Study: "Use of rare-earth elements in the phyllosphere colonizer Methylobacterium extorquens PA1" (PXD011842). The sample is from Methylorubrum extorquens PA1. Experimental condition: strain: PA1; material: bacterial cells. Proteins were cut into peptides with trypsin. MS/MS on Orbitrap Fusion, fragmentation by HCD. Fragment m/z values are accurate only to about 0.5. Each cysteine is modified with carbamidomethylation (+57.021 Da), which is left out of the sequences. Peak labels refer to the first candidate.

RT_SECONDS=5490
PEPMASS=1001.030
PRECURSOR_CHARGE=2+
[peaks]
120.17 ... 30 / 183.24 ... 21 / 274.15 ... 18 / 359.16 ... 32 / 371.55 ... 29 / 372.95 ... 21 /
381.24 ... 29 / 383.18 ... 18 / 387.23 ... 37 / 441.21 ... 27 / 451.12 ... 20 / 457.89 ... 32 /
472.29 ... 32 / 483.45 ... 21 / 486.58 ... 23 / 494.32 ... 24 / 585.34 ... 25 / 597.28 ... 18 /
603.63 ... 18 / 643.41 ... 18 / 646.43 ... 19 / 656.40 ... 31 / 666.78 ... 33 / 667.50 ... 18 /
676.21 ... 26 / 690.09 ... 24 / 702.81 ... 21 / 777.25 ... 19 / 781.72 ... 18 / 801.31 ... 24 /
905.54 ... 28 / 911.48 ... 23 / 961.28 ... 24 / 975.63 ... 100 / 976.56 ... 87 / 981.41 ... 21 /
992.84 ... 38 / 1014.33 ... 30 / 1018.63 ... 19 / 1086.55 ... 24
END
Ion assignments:
| m/z | ion |
|---|---|
| 975.63 | y9 |
| 359.16 | b3 |
| 472.29 | b4 |
| 585.34 | b5 |
| 656.40 | b6 |
| 1086.55 | y10-NH3 |
Likeliest peptide: VVCLIAELQPAEAMSTLR (fairly confident, 90%)
PTMs: only the fixed ones
Molecular formula: C86H149N23O27S2
Calculated monoisotopic mass: 2000.0435 Da
Backbone bonds with an ion: 5 of 17
Neutral mass: 2000.045 Da
Order not shown by the fragments: V1-C3, E7-Q9, P10-R18